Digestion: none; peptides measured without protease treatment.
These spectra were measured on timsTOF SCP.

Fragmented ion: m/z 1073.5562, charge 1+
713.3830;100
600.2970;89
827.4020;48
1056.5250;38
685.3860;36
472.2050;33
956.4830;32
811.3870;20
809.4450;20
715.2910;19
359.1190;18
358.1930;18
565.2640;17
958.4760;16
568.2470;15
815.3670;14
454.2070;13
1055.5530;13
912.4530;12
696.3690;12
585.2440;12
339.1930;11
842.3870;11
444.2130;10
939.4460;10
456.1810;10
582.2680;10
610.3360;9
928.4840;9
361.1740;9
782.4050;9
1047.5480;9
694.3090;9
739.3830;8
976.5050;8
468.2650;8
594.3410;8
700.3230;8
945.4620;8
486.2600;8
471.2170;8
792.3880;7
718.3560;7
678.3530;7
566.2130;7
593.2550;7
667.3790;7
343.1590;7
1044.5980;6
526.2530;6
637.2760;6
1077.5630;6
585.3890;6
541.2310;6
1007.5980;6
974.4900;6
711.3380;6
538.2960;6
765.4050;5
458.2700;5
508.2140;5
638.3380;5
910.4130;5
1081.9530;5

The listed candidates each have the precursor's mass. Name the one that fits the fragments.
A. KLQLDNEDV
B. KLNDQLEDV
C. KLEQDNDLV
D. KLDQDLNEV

D
In terms of matched b and y ions, the counts are 2 for A, 2 for B, 2 for C and 6 for D.

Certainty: 98%
Annotated peaks: 713.3830 [b6], 600.2970 [b5], 827.4020 [b7], 1056.5250 [p-NH3], 685.3860 [a6], 472.2050 [int. LDQD], 956.4830 [b8], 809.4450 [b7-H2O], 359.1190 [int. DQD], 815.3670 [y7-NH3], 1055.5530 [p-H2O], 696.3690 [b6-NH3], 939.4460 [b8-NH3], 582.2680 [b5-H2O], 928.4840 [a8], 361.1740 [y3], 700.3230 [y6-NH3], 945.4620 [y8], 471.2170 [int. QDLN], 343.1590 [y3-H2O]